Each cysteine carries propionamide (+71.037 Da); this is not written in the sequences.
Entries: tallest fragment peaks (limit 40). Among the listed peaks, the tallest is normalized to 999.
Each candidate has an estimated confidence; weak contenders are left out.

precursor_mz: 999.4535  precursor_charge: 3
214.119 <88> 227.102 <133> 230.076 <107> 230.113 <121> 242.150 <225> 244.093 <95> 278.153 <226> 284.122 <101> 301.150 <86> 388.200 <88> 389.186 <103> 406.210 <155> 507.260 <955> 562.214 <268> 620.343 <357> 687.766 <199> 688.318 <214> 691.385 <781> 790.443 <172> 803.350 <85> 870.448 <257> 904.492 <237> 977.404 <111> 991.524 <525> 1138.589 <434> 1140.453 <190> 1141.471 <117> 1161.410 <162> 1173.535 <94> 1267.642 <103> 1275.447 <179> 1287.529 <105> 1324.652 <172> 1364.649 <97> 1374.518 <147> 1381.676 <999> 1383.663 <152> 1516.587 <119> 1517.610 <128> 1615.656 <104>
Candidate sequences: {"VAAPEGYDCYFDNVGGEFSNVAITQMK": "99%"}
Chemical formula: C132H194N32O44S2; Calculated monoisotopic mass: 2995.3368 Da; Error: +0.6 ppm; Backbone bonds with an ion: 19 of 26; Taxon: Bos taurus; Order not shown by the fragments: V1-A3, P4-Y7, D12-N13, M26-K27
Labelled peaks:
m/z 214.119: int. NV
m/z 227.102: int. PE
m/z 230.076: int. DN
m/z 230.113: int. TQ
m/z 242.150: b3+
m/z 244.093: int. GGE
m/z 278.153: y2+
m/z 284.122: int. PEG
m/z 301.150: int. SNV
m/z 388.200: y3-H2O+
m/z 389.186: y3-NH3+
m/z 406.210: y3+
m/z 507.260: y4+
m/z 562.214: int. PEGYD
m/z 620.343: y5+
m/z 688.318: b7+
m/z 691.385: y6+
m/z 790.443: y7+
m/z 803.350: b8+
m/z 904.492: y8+
m/z 977.404: b9+
m/z 991.524: y9+
m/z 1138.589: y10+
m/z 1140.453: b10+
m/z 1267.642: y11+
m/z 1287.529: b11+
m/z 1324.652: y12+
m/z 1364.649: y13-NH3+
m/z 1381.676: y13+
m/z 1516.587: b13+
m/z 1615.656: b14+

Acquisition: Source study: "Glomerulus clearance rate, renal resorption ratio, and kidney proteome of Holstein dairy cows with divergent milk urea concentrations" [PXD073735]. Material from Bos taurus was analysed. Recorded for this sample: strain: German Holstein; material: kidney cortex and medulla; medium: total mixed ration, 15% crude protein. The protease here was trypsin. MS/MS acquired on Q Exactive HF.